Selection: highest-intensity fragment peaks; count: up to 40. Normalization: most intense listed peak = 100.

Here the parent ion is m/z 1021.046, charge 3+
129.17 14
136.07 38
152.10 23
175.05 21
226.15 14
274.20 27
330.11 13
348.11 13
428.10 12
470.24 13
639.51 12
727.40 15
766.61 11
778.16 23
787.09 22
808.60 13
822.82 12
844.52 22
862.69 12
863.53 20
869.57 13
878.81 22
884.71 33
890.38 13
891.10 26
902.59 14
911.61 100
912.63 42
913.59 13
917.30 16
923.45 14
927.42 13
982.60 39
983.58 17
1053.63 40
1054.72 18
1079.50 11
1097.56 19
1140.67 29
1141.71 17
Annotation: nothing assigned
Suggested sequence: no confident match
Observed mass: 3060.116 Da

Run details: Sample: Mus musculus. Source instrument: Orbitrap Fusion Lumos. The fragment scans are low resolution (about ±0.5 m/z).